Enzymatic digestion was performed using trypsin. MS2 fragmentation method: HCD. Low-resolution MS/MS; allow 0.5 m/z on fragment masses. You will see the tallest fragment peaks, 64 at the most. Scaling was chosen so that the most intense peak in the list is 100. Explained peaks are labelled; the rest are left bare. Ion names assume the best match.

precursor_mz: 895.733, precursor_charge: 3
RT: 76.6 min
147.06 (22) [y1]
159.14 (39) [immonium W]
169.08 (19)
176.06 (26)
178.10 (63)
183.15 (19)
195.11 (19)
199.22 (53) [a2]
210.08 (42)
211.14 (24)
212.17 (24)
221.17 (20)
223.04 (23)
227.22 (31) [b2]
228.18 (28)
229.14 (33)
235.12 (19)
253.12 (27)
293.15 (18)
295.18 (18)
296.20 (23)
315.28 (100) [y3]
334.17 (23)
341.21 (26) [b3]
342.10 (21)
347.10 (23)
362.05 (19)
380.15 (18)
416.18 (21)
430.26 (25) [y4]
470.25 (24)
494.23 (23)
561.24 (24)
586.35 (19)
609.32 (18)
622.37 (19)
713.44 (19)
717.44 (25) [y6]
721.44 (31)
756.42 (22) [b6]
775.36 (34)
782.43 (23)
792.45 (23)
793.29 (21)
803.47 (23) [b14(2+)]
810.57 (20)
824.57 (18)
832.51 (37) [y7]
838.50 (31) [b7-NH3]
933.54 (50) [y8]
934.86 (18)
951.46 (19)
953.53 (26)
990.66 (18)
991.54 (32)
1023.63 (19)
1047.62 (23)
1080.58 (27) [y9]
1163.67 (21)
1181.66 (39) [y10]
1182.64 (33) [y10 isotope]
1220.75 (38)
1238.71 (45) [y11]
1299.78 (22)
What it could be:
* LLNNWDVC[Carbamidomethyl]ADM[Oxidation]VGTFTDTE[Carbamidomethyl]DPAK (60%)
* LLNNWDVC[Carbamidomethyl]ADM[Oxidation]VGTFTDTED[Carbamidomethyl]PAK (5%)
Same sequence; the site is what is uncertain.
Precursor neutral mass: 2684.177 Da